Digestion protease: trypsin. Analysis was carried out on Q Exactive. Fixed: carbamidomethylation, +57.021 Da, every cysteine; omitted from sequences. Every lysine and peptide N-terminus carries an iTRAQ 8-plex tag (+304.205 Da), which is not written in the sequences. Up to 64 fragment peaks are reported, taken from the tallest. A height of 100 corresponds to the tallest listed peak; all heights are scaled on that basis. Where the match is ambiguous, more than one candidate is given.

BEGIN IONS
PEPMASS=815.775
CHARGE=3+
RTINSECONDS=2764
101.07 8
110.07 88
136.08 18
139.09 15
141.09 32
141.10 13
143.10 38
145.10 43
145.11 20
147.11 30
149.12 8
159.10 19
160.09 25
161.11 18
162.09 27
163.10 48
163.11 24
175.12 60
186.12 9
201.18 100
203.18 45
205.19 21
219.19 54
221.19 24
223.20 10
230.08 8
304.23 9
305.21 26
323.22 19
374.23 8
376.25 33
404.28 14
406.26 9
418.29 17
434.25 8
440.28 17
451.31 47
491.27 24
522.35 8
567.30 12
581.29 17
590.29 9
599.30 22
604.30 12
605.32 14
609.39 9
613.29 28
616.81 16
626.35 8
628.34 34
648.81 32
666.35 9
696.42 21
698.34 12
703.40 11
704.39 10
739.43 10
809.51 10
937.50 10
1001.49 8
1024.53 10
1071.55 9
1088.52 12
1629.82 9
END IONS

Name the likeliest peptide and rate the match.
TYGLM[Oxidation]DSHAVLQISSAK (99%)

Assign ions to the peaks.
101.07 Q immonium | 110.07 H immonium | 136.08 Y immonium | 305.21 intact tag | 406.26 b1 | 451.31 y1 | 522.35 y2 | 609.39 y3 | 613.29 b8++ | 626.35 b3 | 648.81 b9++ | 696.42 y4 | 698.34 b10++ | 739.43 b4 | 809.51 y5 | 1001.49 b6 | 1024.53 b7-CH4SO | 1088.52 b7

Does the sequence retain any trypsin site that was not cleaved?
Missed cleavages: none.

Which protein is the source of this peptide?
Basement membrane-specific heparan sulfate proteoglycan core protein (HSPG2, P98160), residues 3160 to 3176.

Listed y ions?
y1, y2, y3, y4 and y5.

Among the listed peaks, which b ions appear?
b1, b3, b4, b6, b7, b8, b9 and b10.